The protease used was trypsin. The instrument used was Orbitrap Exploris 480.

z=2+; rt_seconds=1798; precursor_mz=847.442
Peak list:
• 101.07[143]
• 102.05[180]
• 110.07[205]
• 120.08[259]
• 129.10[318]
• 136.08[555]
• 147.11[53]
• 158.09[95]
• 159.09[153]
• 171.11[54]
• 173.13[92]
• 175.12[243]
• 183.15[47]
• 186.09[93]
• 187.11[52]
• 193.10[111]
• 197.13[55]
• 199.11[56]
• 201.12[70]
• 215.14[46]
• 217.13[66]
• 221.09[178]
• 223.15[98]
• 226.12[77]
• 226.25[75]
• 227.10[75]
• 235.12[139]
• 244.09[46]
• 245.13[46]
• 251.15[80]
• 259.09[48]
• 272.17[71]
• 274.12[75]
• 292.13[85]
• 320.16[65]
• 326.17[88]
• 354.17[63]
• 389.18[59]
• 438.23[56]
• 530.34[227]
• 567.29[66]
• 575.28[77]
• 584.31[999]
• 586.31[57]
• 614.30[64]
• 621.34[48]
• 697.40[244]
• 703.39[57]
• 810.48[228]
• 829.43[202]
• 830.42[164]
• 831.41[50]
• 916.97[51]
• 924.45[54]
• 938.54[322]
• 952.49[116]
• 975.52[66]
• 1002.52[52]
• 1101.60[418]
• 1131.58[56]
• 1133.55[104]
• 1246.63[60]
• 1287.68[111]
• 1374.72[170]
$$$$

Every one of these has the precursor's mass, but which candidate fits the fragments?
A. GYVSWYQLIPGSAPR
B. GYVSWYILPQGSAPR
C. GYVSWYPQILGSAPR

Chosen: A (GYVSWYQLIPGSAPR).

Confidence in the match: very high, 99%
Peaks accounted for: y6 at 584.31, Imm-Y at 136.08, y10 at 1101.60, y9 at 938.54, y7 at 697.40, y1 at 175.12, y8 at 810.48, b2 at 221.09, y12 at 1374.72, Imm-W at 159.09, Imm-Q at 101.07, a2 at 193.10, y11 at 1287.68, y1-17 at 158.09, YQ internal at 292.13, SW internal at 274.12, y2 at 272.17, y6-17 at 567.29, b3 at 320.16, b11-18 at 1246.63, b4-18 at 389.18, VS internal at 187.11